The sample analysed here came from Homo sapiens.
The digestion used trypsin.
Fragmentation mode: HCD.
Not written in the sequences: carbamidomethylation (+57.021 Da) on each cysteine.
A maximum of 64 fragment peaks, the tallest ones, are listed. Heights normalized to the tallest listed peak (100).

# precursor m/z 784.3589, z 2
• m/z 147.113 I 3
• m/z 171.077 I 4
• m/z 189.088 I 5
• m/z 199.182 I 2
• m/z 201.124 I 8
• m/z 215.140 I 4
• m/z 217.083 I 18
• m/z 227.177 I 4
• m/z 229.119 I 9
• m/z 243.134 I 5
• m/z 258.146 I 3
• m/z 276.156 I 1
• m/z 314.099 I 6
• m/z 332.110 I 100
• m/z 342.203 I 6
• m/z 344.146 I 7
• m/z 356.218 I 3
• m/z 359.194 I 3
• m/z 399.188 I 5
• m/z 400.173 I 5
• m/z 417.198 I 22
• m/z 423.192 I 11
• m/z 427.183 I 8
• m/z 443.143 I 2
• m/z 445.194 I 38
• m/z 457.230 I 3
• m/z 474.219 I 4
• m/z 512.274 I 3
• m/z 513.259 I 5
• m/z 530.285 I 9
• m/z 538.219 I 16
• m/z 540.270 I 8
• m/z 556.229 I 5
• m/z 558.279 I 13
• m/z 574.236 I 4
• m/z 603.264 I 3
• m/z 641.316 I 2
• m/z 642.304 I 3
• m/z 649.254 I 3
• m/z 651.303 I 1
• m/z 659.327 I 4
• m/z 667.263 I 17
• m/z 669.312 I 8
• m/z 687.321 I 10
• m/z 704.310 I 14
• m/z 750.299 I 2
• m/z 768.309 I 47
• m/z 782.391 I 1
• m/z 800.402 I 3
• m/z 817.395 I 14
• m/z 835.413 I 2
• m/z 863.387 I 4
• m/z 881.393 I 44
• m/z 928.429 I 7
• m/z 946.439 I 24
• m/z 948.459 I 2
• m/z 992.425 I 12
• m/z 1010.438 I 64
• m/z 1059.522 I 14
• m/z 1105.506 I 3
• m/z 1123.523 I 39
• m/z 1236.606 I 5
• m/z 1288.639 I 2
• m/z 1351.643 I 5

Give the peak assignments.
y1+ (147.113); y2+ (276.156); y3+ (423.192); y4+ (538.219); y5+ (667.263); y6+ (768.309); y7+ (881.393); y8+ (1010.438); y9+ (1123.523); y10+ (1236.606); y11+ (1351.643); b2+ (217.083); b3+ (332.110); b4+ (445.194); b5+ (558.279); b6+ (687.321); b7+ (800.402); y2-H2O+ (258.146); y3-CH4SO+ (359.194); y4-CH4SO+ (474.219); y5-CH4SO+ (603.264); y5-H2O+ (649.254); y6-CH4SO+ (704.310); y6-H2O+ (750.299); y7-CH4SO+ (817.395); y7-H2O+ (863.387); y8-CH4SO+ (946.439); y8-H2O+ (992.425); y9-CH4SO+ (1059.522); y9-H2O+ (1105.506); b3-H2O+ (314.099); b4-H2O+ (427.183); b5-H2O+ (540.270); b6-H2O+ (669.312); b7-H2O+ (782.391); a2+ (189.088); a4+ (417.198); a5+ (530.285); a6+ (659.327); int(LL-CO) (199.182); int(DL-CO) (201.124); int(LT) (215.140); int(LL) (227.177); int(DL) (229.119); int(LE) (243.134); int(DLL) (342.203); int(DDL) (344.146); int(LLE) (356.218); int(DDLL) (457.230)

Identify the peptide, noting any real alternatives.
TDDLLELTEDM[+15.9949]EK 0.99

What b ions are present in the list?
b2, b3, b4, b5, b6 and b7.

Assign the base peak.
The ion b3+ gives the peak at m/z 332.110; it corresponds to the first 3 residues (TDD), charge 1+.